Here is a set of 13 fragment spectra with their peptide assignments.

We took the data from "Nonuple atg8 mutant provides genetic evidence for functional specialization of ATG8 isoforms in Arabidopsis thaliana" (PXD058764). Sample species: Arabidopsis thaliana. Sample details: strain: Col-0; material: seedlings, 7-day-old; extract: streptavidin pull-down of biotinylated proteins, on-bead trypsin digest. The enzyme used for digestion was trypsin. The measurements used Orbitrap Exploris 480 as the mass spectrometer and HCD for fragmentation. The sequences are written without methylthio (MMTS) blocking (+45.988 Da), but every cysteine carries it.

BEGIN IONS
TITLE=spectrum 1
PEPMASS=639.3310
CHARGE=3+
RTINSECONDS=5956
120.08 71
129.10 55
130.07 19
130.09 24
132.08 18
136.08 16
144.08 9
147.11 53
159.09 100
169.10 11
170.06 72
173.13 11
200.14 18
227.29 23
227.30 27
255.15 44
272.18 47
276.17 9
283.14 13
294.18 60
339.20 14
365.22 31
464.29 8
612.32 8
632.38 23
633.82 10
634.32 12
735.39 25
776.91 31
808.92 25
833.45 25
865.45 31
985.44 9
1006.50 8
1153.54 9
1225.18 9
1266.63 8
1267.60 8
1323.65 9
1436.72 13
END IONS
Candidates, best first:
1. WLM[+15.9949]YLREEFPAVAFK, almost certain, 99%
Fragment assignments: Imm-W = 159.09, Imm-F = 120.08, y2 = 294.18, y1-H2O = 129.10, y1 = 147.11, a2 = 272.18, y14++ = 865.45, y3 = 365.22, y13-CH4SO++ = 776.91, y14-CH4SO++ = 833.45, y12++ = 735.39, y13++ = 808.92, y1-NH3 = 130.09, y6 = 632.38, Imm-Y = 136.08, PAVA internal = 339.20, PA internal = 169.10, y2-H2O = 276.17, b9-NH3 = 1267.60, y4 = 464.29

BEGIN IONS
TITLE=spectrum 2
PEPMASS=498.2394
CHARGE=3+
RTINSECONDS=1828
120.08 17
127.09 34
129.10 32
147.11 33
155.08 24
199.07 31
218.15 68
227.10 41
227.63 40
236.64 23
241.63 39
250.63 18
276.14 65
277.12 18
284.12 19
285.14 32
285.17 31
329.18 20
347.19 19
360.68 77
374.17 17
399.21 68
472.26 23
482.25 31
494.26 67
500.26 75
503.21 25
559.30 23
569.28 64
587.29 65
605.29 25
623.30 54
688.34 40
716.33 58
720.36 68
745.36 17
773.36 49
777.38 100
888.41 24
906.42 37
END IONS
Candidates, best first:
1. RQNTSEGPEFEAK, almost certain, 99%
Fragment assignments: y7 = 777.38, y6++ = 360.68, b4 = 500.26, y6 = 720.36, b3 = 399.21, y2 = 218.15, y4 = 494.26, b5 = 587.29, b5-H2O = 569.28, b6 = 716.33, y5 = 623.30, b7 = 773.36, PE internal = 227.10, a6 = 688.34, b4-H2O++ = 241.63, y8 = 906.42, GP-CO internal = 127.09, y1 = 147.11, y1-H2O = 129.10, b5-H2O++ = 285.14, b2 = 285.17, b4-H2O = 482.25, PEFE internal = 503.21, y5-H2O = 605.29, GP internal = 155.08, y8-H2O = 888.41, a5 = 559.30, a4 = 472.26, y3-H2O = 329.18, y3 = 347.19, EGP internal = 284.12, b4++ = 250.63, EF internal = 277.12, PEF internal = 374.17, a7 = 745.36, Imm-F = 120.08

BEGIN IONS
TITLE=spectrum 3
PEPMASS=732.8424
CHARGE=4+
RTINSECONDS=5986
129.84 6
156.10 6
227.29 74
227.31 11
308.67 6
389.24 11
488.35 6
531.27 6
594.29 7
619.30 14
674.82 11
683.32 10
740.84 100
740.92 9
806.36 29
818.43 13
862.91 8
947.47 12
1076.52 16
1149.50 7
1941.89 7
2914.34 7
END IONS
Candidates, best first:
1. DQHEASALRDELDMLQEENDSILEK, highly likely, 90%
Fragment assignments: b13++ = 740.84, b14++ = 806.36, y9 = 1076.52, y7 = 818.43, y8 = 947.47, b12-NH3++ = 674.82, y3 = 389.24, b12++ = 683.32, b15++ = 862.91

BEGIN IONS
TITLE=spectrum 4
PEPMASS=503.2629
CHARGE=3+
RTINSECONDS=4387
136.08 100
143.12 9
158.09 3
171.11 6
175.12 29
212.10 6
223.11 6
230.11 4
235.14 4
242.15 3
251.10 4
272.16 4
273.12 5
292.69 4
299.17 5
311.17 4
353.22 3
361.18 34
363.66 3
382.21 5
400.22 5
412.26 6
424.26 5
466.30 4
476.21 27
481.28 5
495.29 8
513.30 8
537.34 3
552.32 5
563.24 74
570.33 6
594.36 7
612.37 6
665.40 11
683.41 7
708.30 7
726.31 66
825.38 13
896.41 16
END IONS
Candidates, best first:
1. LGIQTVAVYSDADR, almost certain, 99%
Fragment assignments: Imm-Y = 136.08, y5 = 563.24, y6 = 726.31, y3 = 361.18, y1 = 175.12, y4 = 476.21, y8 = 896.41, y7 = 825.38, b7-H2O = 665.40, a2 = 143.12, b5-H2O = 495.29, b5 = 513.30, y6-H2O = 708.30, b7 = 683.41, b6-H2O = 594.36, QT-H2O internal = 212.10, b2 = 171.11, YS-CO internal = 223.11, b4 = 412.26, b6 = 612.37, y2-NH3 = 273.12, GIQT internal = 400.22, GIQ internal = 299.17, TVA internal = 272.16, QT internal = 230.11, YS internal = 251.10, y6++ = 363.66, IQ internal = 242.15, y1-NH3 = 158.09

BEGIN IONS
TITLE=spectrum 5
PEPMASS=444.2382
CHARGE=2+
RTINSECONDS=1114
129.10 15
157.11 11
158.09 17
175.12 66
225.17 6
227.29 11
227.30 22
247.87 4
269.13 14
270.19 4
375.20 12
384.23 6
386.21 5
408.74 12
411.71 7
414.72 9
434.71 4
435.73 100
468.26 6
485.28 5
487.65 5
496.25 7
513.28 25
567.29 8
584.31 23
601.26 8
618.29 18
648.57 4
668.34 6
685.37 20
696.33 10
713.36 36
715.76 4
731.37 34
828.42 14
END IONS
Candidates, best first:
1. RLNEAER, almost certain, 99%
Fragment assignments: prec-NH3++ = 435.73, y1 = 175.12, b6 = 713.36, y6 = 731.37, b4 = 513.28, b5 = 584.31, a6 = 685.37, y5 = 618.29, y1-NH3 = 158.09, y3 = 375.20, y1-H2O = 157.11, b6-NH3 = 696.33, y5-NH3 = 601.26, b5-NH3 = 567.29, b4-NH3 = 496.25, b3 = 384.23, a4 = 485.28, b2 = 270.19

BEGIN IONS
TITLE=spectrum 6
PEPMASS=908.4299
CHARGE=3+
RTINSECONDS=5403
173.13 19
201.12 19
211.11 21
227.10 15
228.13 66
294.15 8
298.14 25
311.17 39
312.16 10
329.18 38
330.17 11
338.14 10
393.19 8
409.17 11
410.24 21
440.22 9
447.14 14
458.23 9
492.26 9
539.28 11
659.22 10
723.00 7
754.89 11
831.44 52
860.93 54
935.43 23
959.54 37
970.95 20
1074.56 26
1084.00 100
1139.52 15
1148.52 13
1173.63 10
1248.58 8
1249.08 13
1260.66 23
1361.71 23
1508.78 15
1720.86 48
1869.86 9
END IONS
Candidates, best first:
1. VQTVEPEACPDFTSVDKPEIVMSR, almost certain, 99%
Fragment assignments: y19++ = 1084.00, b2 = 228.13, y15++ = 860.93, y7 = 831.44, y15 = 1720.86, b3-H2O = 311.17, b3 = 329.18, y8 = 959.54, y9 = 1074.56, PEA internal = 298.14, y12 = 1361.71, y11 = 1260.66, y16++ = 935.43, b2-NH3 = 211.11, b4-H2O = 410.24, y17++ = 970.95, TV internal = 201.12, TV-CO internal = 173.13, EP internal = 227.10, y13 = 1508.78, y20-H2O++ = 1139.52, PEAC internal = 447.14, y22++ isotope = 1249.08, y20++ = 1148.52, y13++ = 754.89, TVE internal = 330.17, b5-H2O = 539.28, y10 = 1173.63, PEACPD internal = 659.22, b3-NH3 = 312.16, y16 = 1869.86, y4 = 492.26, QTVE internal = 458.23, y3 = 393.19, y22++ = 1248.58

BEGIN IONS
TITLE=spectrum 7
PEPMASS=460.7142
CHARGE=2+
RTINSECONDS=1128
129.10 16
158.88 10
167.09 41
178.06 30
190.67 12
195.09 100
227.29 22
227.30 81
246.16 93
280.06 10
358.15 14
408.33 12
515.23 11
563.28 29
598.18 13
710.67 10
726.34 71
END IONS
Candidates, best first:
1. GHYTTDAR, highly likely, 90%
Fragment assignments: b2 = 195.09, y2 = 246.16, y6 = 726.34, a2 = 167.09, y5 = 563.28, b3 = 358.15

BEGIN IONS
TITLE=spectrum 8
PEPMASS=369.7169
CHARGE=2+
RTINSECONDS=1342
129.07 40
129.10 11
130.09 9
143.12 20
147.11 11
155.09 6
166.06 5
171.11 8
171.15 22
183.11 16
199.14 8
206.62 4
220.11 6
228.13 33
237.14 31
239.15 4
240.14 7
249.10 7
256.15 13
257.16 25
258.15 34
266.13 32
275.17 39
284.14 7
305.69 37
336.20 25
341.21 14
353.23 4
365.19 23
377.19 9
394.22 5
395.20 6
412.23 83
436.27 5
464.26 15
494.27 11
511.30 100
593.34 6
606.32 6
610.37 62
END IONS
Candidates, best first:
1. NLVHGAK, highly likely, 90%
Fragment assignments: y5 = 511.30, y4 = 412.23, GA internal = 129.07, y3 = 275.17, y3-NH3 = 258.15, b2 = 228.13, HGA internal = 266.13, VH internal = 237.14, y3-H2O = 257.16, VHGA internal = 365.19, b4 = 464.26, y5++ = 256.15, y5-NH3 = 494.27, y1 = 147.11, y1-H2O = 129.10, y1-NH3 = 130.09, y4-NH3 = 395.20, y4-H2O = 394.22, a4 = 436.27, y4++ = 206.62

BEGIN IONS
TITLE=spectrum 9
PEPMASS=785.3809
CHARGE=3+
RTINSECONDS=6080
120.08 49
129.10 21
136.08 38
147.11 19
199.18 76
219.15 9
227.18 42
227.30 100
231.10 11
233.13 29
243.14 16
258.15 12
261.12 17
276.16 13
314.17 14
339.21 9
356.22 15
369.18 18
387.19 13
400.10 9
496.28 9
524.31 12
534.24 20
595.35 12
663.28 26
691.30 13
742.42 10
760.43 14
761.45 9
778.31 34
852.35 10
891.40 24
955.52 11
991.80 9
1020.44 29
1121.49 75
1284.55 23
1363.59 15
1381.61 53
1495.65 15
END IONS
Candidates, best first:
1. IIEASVFVNPYTELDEEEEK, almost certain, 99%
Fragment assignments: a2 = 199.18, y9 = 1121.49, y11 = 1381.61, Imm-F = 120.08, b2 = 227.18, Imm-Y = 136.08, y6 = 778.31, y8 = 1020.44, PY-CO internal = 233.13, y5 = 663.28, y7 = 891.40, y10 = 1284.55, y1-H2O = 129.10, y4 = 534.24, y1 = 147.11, PY internal = 261.12, IE internal = 243.14, y12 = 1495.65, y11-H2O = 1363.59, b3 = 356.22, b7 = 760.43, IEA internal = 314.17, y2 = 276.16, y3-H2O = 387.19, y11++ = 691.30, y2-H2O = 258.15, b6-H2O = 595.35, TE internal = 231.10, b9-H2O = 955.52, b7-H2O = 742.42, b5-H2O = 496.28

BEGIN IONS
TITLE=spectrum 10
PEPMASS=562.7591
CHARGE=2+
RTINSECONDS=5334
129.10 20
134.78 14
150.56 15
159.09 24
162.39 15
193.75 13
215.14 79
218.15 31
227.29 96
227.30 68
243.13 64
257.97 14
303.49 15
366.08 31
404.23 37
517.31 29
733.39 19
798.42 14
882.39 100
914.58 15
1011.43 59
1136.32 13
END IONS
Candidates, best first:
1. IECTDLWAK, almost certain, 99%
Fragment assignments: y7 = 882.39, a2 = 215.14, b2 = 243.13, y8 = 1011.43, y3 = 404.23, CTD internal = 366.08, y2 = 218.15, y4 = 517.31, Imm-W = 159.09, y1-H2O = 129.10, y6 = 733.39

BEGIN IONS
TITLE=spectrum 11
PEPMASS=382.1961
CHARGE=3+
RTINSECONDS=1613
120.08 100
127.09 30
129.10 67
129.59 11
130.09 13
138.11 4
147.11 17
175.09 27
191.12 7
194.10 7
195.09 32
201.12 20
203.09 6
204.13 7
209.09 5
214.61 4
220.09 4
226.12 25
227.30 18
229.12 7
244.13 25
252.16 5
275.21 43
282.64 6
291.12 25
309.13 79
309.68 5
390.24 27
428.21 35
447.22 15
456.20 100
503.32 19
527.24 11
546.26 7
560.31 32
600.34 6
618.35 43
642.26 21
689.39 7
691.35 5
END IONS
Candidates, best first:
1. HGNFADIDKK, almost certain, 99%
Fragment assignments: Imm-F = 120.08, b4 = 456.20, b3 = 309.13, y1-H2O = 129.10, y2 = 275.21, y5 = 618.35, a4 = 428.21, b2 = 195.09, y3 = 390.24, DK internal = 244.13, b3-H2O = 291.12, b6 = 642.26, DI-CO internal = 201.12, y4 = 503.32, y1 = 147.11, FADI internal = 447.22, y1-NH3 = 130.09, b5 = 527.24, y2-NH3++ = 129.59, DI internal = 229.12, y6 = 689.39, y5-H2O = 600.34, y5++ = 309.68, y4++ = 252.16, y2++ = 138.11, b4-NH3++ = 220.09

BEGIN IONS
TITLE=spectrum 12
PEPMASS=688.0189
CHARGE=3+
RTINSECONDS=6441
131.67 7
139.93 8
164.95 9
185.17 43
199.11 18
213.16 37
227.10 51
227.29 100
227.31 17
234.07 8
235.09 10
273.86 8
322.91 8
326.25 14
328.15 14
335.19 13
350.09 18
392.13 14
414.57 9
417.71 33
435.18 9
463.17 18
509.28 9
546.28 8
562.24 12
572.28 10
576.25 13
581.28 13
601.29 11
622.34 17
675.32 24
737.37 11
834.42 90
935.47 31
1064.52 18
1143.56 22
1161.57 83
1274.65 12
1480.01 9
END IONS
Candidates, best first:
1. VILAECILPETPDSSLSTK, almost certain, 99%
Fragment assignments: y8 = 834.42, y11 = 1161.57, PE internal = 227.10, a2 = 185.17, b2 = 213.16, y8++ = 417.71, y9 = 935.47, b6 = 675.32, y11-H2O = 1143.56, y10 = 1064.52, AEC internal = 350.09, TP internal = 199.11, LAEC internal = 463.17, y6 = 622.34, b3 = 326.25, ECI internal = 392.13, PET internal = 328.15, y3 = 335.19, y11++ = 581.28, y12 = 1274.65, y7 = 737.37, y11-H2O++ = 572.28

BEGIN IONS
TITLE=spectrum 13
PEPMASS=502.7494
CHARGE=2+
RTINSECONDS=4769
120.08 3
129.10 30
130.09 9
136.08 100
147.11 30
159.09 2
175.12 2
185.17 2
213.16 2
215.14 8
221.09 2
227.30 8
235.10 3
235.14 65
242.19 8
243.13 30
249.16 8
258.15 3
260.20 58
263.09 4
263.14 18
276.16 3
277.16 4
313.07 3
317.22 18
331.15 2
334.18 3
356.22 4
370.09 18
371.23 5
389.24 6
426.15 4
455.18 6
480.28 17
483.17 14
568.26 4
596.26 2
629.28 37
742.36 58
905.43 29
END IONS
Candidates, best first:
1. VYICYGLK, almost certain, 99%
Fragment assignments: Imm-Y = 136.08, a2 = 235.14, y6 = 742.36, y2 = 260.20, y5 = 629.28, y1-H2O = 129.10, y1 = 147.11, y7 = 905.43, CYG internal = 370.09, y3 = 317.22, b2 = 263.14, y4 = 480.28, ICYG internal = 483.17, y1-NH3 = 130.09, YI-CO internal = 249.16, y2-H2O = 242.19, IC internal = 263.09, YIC internal = 426.15, YI internal = 277.16, CY internal = 313.07, IC-CO internal = 235.10, YGL internal = 334.18, YG internal = 221.09